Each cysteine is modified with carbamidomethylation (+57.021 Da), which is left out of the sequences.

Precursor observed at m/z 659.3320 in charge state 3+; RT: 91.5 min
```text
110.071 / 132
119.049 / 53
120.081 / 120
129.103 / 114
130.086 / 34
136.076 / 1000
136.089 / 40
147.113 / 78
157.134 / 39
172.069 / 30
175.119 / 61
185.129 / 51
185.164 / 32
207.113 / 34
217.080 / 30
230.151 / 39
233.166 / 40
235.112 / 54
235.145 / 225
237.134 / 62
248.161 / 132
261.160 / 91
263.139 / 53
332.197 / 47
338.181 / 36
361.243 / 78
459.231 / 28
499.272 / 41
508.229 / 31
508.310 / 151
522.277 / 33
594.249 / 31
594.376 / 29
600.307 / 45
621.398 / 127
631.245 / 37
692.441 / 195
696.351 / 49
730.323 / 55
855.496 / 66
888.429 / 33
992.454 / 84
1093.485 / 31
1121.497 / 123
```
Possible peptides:
  YVVHTNYDEYAIFLTK (prob. 0.99)
Mass error: +0.7 ppm
Intensity explained: 84%
Cleavages seen: 11 of 15
From protein: Protein AMBP (AMBP, P02760)
Termini: one end was not made by the enzyme
Stretches of unproven order: Y1-V2, V3-H4, N6-D8
Annotation:
- immonium H, 110.071
- immonium F, 120.081
- y1-H2O, 129.103
- y1-NH3, 130.086
- immonium Y, 136.076
- y1, 147.113
- int AI-CO, 157.134
- int AI, 185.129
- y2-H2O, 230.151
- int IF-CO, 233.166
- a2, 235.145
- int VH, 237.134
- y2, 248.161
- int IF, 261.160
- b2, 263.139
- int AIF, 332.197
- int VHT, 338.181
- y3, 361.243
- b4, 499.272
- y4, 508.310
- b5, 600.307
- y5, 621.398
- y6, 692.441
- b6-H2O, 696.351
- y7, 855.496
- b8, 992.454
- b9, 1121.497

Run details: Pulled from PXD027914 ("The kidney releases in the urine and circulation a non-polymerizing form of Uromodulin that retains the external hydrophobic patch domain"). organism=Homo sapiens. The sample: material: urine; method: Orbitrap Exploris 480, FAIMS 3 compensation voltages, 180 min gradient. Enzymatic digestion was performed using trypsin. The technique used to fragment the peptides was HCD.